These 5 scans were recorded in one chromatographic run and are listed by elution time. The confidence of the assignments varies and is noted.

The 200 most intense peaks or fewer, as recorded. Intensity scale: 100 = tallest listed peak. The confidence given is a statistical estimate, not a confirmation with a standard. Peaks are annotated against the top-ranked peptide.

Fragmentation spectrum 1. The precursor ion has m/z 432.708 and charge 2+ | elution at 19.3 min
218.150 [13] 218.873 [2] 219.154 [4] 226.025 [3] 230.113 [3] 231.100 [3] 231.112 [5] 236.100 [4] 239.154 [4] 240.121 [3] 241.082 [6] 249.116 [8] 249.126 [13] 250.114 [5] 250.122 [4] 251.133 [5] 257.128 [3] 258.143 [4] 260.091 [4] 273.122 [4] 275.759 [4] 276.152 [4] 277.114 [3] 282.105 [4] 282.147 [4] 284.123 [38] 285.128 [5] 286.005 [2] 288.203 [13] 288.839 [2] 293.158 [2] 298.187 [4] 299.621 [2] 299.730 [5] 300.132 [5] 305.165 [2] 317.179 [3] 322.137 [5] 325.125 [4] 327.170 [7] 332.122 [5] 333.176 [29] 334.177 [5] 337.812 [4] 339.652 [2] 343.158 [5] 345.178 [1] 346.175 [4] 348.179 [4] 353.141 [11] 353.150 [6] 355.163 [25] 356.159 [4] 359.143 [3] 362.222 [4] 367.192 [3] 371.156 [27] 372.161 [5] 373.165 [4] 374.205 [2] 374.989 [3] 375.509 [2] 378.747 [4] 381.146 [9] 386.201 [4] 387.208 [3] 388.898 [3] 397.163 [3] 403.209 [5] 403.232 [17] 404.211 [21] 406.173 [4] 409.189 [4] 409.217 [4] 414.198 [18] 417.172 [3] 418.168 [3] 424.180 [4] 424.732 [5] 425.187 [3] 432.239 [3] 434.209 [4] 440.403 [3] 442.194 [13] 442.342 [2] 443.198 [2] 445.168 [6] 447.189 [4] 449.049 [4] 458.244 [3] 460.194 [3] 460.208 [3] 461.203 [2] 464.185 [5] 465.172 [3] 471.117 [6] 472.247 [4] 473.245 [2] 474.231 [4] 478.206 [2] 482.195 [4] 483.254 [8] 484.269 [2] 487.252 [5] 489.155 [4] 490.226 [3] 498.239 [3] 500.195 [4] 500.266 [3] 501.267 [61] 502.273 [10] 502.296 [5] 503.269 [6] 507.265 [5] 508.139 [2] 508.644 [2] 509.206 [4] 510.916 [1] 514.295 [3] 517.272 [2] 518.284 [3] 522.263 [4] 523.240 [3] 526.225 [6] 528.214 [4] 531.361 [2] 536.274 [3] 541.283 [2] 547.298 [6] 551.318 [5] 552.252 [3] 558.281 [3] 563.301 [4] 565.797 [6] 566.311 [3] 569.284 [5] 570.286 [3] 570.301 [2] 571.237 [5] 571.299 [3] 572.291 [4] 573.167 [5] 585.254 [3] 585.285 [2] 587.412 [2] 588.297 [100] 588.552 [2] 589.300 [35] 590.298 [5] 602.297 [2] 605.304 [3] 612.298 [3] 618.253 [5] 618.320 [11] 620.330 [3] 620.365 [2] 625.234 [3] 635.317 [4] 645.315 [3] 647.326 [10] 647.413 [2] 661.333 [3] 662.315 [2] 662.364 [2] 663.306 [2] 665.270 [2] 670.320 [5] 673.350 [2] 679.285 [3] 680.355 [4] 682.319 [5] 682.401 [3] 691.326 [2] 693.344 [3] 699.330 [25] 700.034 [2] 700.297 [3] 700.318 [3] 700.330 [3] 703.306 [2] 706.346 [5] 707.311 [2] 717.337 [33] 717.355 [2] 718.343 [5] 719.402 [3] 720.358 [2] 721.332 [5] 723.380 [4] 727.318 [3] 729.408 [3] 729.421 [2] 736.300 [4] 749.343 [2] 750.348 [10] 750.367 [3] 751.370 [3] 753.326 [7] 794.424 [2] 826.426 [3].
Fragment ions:
y2	218.15
y3	333.18
y4	404.21
y5	501.27
y5^2+	251.13
y6	588.30
y7	717.34
b2	277.11
b4	461.20
y4-H2O	386.20
y5-H2O	483.25
y7-H2O	699.33
y7-NH3	700.32
b7-H2O	700.30
a2	249.13
internal-PAD	284.12
internal-SPAD	371.16
y2 isotope	219.15
internal-PAD isotope	285.13
y3 isotope	334.18
internal-SPAD isotope	372.16
y5 isotope	502.27
y6 isotope	589.30
y6 2nd isotope	590.30
y7 isotope	718.34
Top candidate: FESPADAK (confident, 99%)
Molecular formula: C38H57N9O14
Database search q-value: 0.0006
Termini: one end was not made by the enzyme
Residues whose order the peaks leave open: A7-K8

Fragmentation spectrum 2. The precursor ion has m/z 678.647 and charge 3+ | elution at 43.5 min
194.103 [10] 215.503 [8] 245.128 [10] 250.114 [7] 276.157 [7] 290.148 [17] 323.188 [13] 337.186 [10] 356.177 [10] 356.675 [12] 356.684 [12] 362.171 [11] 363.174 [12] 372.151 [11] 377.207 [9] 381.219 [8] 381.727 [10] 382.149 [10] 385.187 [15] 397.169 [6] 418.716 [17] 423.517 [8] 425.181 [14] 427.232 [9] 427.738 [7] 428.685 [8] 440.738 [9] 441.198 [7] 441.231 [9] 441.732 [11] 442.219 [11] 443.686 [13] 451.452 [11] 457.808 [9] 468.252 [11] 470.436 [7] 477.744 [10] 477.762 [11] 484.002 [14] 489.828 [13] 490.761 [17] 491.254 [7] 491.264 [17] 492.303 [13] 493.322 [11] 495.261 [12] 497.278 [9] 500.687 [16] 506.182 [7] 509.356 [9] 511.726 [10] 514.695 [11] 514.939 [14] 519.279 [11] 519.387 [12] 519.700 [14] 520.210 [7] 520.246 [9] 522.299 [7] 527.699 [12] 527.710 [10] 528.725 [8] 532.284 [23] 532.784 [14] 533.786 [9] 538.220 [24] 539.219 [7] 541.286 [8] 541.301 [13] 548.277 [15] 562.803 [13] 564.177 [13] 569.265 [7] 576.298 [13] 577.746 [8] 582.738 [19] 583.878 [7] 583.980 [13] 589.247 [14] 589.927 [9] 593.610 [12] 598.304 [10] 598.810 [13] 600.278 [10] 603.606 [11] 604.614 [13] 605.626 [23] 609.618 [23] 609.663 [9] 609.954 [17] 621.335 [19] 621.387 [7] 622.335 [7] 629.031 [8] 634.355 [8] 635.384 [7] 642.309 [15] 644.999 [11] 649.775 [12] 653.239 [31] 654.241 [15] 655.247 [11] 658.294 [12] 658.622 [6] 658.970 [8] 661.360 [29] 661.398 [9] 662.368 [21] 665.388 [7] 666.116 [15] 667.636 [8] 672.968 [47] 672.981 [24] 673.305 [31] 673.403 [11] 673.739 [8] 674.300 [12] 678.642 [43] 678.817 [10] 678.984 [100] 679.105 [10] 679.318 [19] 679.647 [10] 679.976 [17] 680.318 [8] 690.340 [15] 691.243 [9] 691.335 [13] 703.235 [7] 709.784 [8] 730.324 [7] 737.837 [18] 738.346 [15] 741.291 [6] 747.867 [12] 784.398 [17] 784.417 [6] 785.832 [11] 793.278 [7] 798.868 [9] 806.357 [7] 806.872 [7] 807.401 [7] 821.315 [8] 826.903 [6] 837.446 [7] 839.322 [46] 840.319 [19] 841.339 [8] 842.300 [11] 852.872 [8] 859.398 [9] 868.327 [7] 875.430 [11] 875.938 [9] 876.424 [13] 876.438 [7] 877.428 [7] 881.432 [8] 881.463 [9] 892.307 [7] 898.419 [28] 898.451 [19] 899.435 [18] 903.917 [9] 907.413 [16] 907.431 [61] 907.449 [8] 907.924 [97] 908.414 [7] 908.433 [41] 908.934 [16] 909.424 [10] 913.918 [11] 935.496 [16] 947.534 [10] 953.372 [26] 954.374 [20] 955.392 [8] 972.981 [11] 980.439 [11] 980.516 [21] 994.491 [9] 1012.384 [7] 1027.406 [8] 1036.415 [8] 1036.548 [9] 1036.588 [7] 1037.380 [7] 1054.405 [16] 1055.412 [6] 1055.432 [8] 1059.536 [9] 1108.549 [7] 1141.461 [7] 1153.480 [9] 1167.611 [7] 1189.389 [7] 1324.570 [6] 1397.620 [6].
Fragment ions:
y2	276.16
y4	538.22
y5	653.24
y6	839.32
y7	953.37
y8	1054.41
y8^2+	527.71
y12^2+	737.84
y15^2+	907.43
b8	980.52
b8^2+	490.76
b9^2+	541.29
b10^2+	598.30
b11^2+	691.34
y4-H2O	520.21
y5-CH4SO	589.25
y6-H2O	821.32
y8-H2O	1036.42
y8-NH3	1037.38
y15-CH4SO^2+	875.43
y15-H2O^2+	898.42
b9-H2O^2+	532.28
a2	290.15
prec-NH3^3+	672.97
prec^3+	678.64
internal-WDDM(ox)	564.18
b8^2+ isotope	491.26
b9-H2O^2+ isotope	532.78
y4 isotope	539.22
b10^2+ isotope	598.81
y5 isotope	654.24
y5 2nd isotope	655.25
prec-NH3^3+ isotope	673.31
y12^2+ isotope	738.35
y6 isotope	840.32
y15-CH4SO^2+ isotope	875.94
y15-CH4SO^2+ 2nd isotope	876.44
y7 isotope	954.37
y8 isotope	1055.41
Top candidate: (cam)-YPIEHGIITNWDDM(ox)EK (possible, 40%) or something else (possible, 60%)

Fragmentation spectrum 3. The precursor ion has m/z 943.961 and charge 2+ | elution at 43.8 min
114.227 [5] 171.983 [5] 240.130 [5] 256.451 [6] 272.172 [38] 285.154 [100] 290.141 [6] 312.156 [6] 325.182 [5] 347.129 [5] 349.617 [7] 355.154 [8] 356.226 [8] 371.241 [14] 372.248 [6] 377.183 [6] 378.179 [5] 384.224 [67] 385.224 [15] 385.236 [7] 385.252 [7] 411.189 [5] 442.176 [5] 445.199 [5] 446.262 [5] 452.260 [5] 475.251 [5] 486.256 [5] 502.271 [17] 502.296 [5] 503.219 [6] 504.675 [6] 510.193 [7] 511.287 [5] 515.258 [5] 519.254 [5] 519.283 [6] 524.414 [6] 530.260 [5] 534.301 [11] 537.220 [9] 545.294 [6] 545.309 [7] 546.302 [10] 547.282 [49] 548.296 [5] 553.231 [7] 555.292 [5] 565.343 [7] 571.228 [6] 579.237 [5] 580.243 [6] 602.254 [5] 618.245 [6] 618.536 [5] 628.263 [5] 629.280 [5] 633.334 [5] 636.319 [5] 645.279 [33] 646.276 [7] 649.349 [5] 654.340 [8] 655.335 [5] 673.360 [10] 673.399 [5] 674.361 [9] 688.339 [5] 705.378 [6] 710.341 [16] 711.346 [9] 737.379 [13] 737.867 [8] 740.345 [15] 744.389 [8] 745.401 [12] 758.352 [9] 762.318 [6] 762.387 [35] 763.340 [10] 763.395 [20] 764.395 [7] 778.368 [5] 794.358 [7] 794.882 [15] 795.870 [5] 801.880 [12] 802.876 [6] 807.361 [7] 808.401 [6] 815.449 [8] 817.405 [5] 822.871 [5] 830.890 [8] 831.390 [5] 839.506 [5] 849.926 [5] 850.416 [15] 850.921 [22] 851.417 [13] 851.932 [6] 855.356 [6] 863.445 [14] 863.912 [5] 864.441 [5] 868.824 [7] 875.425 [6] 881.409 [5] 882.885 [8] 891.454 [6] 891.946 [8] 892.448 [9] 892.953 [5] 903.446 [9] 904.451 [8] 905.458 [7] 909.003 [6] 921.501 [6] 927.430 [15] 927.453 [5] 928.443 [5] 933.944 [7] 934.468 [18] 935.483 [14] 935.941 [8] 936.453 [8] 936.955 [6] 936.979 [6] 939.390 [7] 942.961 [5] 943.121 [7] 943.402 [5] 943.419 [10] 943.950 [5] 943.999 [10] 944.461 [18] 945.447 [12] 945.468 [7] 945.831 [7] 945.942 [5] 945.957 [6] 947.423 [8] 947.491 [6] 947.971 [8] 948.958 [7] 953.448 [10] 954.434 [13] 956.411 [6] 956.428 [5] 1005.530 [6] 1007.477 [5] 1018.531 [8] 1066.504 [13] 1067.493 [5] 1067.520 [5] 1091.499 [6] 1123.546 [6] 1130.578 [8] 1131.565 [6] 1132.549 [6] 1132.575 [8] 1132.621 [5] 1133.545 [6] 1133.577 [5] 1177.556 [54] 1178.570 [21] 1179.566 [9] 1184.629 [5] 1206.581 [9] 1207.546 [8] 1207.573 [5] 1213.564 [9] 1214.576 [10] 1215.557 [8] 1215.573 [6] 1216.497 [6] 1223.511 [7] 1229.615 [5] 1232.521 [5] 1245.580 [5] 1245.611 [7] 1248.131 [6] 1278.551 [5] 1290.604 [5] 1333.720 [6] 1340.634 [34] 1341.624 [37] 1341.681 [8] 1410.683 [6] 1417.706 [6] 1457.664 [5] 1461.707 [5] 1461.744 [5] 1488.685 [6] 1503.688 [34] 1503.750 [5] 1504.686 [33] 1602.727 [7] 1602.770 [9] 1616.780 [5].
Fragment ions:
y2	272.17
y3	371.24
y4	534.30
y6	705.38
y7	762.39
y8	863.45
y9	934.47
y11	1177.56
y12	1340.63
y13	1503.69
y14	1602.77
y14^2+	801.88
b2	285.15
b3	384.22
b4	547.28
b5	710.34
b7	953.45
y6-NH3	688.34
b4-NH3	530.26
b6-NH3	807.36
a3	356.23
prec^2+	943.95
internal-NVY	377.18
y3 isotope	372.25
b3 isotope	385.22
b5 isotope	711.35
y7 isotope	763.40
y7 2nd isotope	764.40
y8 isotope	864.44
y13 isotope	1504.69
Top candidate: (cam)-INVYYNEATGGNYVPR (likely, 75%) or something else (unlikely, 25%)

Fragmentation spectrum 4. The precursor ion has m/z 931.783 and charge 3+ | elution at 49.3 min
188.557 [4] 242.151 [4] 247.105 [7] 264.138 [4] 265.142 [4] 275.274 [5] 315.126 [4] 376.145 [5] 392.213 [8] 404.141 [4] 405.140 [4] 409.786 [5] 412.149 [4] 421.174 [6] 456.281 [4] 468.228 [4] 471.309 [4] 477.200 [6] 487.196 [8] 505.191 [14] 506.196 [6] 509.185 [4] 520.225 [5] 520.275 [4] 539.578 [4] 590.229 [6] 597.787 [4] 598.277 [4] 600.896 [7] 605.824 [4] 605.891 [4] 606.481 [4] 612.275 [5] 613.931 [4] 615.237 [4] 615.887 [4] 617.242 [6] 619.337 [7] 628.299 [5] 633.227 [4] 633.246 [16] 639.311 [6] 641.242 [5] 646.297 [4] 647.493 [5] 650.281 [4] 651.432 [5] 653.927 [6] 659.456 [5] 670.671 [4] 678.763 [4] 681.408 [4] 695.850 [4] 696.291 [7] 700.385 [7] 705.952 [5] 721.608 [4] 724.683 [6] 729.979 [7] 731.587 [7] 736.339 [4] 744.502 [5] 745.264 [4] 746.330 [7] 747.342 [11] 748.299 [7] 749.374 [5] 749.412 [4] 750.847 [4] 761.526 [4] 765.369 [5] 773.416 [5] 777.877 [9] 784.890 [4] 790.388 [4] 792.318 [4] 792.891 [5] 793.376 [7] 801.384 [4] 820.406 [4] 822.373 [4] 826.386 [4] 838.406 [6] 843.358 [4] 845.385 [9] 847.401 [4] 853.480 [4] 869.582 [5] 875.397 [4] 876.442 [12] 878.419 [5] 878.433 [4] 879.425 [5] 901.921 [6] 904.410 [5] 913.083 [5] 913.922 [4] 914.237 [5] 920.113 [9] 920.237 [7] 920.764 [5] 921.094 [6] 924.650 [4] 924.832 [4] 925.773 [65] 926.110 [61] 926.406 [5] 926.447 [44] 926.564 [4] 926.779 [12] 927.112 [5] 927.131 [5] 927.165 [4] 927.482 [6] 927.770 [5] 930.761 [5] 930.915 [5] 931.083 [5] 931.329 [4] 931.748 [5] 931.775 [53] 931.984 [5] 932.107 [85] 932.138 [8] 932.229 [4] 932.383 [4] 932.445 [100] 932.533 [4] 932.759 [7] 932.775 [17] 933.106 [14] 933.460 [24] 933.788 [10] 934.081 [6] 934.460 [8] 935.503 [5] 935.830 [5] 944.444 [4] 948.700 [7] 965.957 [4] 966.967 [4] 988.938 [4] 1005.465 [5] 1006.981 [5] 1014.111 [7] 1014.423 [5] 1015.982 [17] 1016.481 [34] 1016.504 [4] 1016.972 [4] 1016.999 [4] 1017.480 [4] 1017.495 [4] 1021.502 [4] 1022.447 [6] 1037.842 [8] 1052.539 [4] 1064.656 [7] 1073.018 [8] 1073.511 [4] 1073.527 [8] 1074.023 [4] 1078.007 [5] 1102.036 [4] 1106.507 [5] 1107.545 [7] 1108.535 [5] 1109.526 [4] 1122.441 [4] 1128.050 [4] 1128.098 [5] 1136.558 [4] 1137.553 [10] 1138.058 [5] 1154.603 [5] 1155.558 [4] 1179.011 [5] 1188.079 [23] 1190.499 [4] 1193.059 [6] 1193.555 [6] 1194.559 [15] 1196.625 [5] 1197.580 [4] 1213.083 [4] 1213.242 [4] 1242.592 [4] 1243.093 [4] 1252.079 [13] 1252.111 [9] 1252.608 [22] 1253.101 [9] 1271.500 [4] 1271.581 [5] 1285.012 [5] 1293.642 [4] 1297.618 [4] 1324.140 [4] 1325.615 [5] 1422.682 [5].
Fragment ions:
y4	392.21
y5	520.28
y6	619.34
y8	876.44
y9	933.46
y11	1107.55
y12	1194.56
y12^2+	597.79
y13	1293.64
y14	1422.68
y19^2+	1015.98
y21^2+	1136.56
b3	421.17
b5	650.28
b12^2+	750.85
y19-H2O^2+	1006.98
y21-NH3^2+	1128.05
y23-H2O^2+	1242.59
y24-H2O^2+	1324.14
b3-NH3	404.14
b4-NH3	505.19
b5-NH3	633.25
b6-NH3	746.33
b15-H2O^2+	878.42
b21-NH3^2+	1193.06
a2	264.14
prec-H2O^3+	925.77
prec^3+	931.78
internal-ITQI	456.28
b4-NH3 isotope	506.20
prec-H2O^3+ isotope	926.11
prec-H2O^3+ 2nd isotope	926.45
prec-H2O^3+ 3rd isotope	926.78
prec^3+ isotope	932.11
y9 isotope	934.46
y19^2+ isotope	1016.48
b21-NH3^2+ isotope	1193.56
y23-H2O^2+ isotope	1243.09
Top candidate: QYETQITQIEHEVSSSGQEVQSSAK (probable, 90%)
Molecular formula: C116H185N33O47
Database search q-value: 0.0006
Termini: one end was not made by the enzyme
Residues whose order the peaks leave open: Q1-E3, T7-H11, Q18-E19, S22-K25

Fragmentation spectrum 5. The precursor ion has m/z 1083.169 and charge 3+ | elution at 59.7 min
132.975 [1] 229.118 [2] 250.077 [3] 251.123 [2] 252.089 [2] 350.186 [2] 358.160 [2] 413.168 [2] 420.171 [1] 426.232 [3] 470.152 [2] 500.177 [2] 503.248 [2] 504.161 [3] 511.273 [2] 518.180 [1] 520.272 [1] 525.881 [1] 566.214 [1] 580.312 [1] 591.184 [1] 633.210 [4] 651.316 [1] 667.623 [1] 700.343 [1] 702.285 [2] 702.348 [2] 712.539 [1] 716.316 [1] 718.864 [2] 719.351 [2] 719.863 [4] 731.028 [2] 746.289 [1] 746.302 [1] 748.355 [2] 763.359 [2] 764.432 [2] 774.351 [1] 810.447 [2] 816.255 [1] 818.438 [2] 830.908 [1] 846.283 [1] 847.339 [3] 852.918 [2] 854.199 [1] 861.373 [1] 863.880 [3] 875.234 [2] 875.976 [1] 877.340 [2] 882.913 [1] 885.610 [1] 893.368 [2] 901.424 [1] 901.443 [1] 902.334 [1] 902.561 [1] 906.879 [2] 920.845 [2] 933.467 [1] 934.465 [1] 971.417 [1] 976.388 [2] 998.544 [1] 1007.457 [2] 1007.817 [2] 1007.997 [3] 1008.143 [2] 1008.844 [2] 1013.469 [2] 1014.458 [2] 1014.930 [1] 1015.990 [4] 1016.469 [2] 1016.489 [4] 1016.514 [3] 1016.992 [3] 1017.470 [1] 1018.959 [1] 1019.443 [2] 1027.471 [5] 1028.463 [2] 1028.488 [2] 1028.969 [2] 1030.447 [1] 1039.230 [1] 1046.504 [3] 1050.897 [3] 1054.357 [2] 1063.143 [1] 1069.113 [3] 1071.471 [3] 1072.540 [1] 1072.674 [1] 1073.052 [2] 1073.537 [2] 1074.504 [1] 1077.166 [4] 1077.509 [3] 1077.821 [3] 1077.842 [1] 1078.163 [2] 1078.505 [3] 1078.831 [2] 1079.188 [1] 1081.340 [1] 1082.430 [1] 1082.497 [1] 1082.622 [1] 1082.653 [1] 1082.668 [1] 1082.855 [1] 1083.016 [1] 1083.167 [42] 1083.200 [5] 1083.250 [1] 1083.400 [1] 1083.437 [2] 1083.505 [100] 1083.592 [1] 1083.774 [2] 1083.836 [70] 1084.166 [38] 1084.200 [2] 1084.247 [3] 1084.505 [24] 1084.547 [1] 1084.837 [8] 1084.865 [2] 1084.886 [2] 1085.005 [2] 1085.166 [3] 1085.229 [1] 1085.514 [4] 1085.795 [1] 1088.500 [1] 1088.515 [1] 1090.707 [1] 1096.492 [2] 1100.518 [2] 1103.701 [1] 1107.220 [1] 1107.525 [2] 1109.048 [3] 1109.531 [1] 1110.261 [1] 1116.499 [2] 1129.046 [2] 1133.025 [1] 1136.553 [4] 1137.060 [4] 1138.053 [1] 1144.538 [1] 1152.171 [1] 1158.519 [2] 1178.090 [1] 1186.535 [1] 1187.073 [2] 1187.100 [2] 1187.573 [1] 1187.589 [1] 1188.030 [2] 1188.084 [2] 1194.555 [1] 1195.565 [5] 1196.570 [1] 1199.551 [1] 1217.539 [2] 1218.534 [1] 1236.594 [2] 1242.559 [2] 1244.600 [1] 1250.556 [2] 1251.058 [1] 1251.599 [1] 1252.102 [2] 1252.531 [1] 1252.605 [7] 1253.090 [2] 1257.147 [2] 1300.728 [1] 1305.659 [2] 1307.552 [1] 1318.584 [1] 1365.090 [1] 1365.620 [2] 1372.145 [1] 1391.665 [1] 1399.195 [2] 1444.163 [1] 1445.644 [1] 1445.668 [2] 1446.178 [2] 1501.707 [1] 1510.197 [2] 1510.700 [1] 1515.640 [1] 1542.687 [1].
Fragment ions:
y5	520.27
y9	933.47
y11	1107.53
y12	1194.56
y17^2+	901.44
y19^2+	1015.99
y20^2+	1072.54
y21^2+	1136.55
y22^2+	1187.07
y23^2+	1251.60
y26^2+	1445.67
y27^2+	1510.20
b2	229.12
b3	358.16
b6	746.29
b8	976.39
b10	1217.54
b11	1318.58
b17^2+	1027.47
b21^2+	1186.54
b22^2+	1250.56
y5-NH3	503.25
y19-NH3^2+	1007.46
b5-NH3	566.21
b13-NH3	1542.69
b17-NH3^2+	1018.96
prec-H2O^3+	1077.17
prec^3+	1083.17
y19^2+ isotope	1016.49
y19^2+ 2nd isotope	1016.99
prec-H2O^3+ isotope	1077.51
prec-H2O^3+ 2nd isotope	1077.84
y21^2+ isotope	1137.06
y22^2+ isotope	1187.57
y22^2+ 2nd isotope	1188.08
b10 isotope	1218.53
b22^2+ isotope	1251.06
y23^2+ isotope	1252.10
y26^2+ isotope	1446.18
y27^2+ isotope	1510.70
Top candidate: DIEN(-nh3)QYETQITQIEHEVSSSGQEVQSSAK (unlikely, 30%) or DIENQ(-nh3)YETQITQIEHEVSSSGQEVQSSAK (unlikely, 5%) or something else (likely, 65%)

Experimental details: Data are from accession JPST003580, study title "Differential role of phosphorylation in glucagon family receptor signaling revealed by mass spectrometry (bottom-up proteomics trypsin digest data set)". Taxonomy: Homo sapiens. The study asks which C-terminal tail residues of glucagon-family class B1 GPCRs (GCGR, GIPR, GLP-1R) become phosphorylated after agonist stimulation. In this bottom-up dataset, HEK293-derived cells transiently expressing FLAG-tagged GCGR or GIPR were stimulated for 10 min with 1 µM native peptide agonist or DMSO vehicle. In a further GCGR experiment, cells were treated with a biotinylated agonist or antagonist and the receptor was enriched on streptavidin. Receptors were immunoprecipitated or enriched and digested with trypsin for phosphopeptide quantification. Protease for the digest: trypsin.